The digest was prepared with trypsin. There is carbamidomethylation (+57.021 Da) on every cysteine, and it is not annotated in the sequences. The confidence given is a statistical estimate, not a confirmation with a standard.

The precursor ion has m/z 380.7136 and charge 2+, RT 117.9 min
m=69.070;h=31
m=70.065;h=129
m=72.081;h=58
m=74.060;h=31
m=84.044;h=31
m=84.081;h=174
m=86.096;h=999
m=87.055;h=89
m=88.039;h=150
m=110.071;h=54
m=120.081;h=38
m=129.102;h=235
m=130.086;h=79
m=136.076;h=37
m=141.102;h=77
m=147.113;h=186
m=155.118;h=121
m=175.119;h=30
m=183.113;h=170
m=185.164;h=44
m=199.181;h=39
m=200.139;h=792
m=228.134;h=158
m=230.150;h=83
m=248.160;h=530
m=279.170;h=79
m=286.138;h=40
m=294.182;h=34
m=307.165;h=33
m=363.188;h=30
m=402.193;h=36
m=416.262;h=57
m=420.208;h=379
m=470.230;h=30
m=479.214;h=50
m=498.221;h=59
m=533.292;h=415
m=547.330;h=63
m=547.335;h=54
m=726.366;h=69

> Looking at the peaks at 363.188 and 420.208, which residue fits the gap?
Gap: 57.020 | Match: glycine (G) | Residue mass: 57.021

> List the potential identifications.
NLIGDTK, probability 0.99

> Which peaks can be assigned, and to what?
147.113 y1, 248.160 y2, 363.188 y3, 420.208 y4, 533.292 y5, 228.134 b2, 129.102 y1-H2O, 130.086 y1-NH3, 230.150 y2-H2O, 402.193 y4-H2O, 87.055 a1, 200.139 a2, 286.138 internal IGD, 74.060 immonium T, 84.081 immonium K-NH3, 86.096 immonium L/I, 88.039 immonium D

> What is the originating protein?
BabA (babA, A0A0A8TVY3, Helicobacter pylori), residues 92 to 98; number of other genes with the same peptide: 34.

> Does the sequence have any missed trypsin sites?
No, none.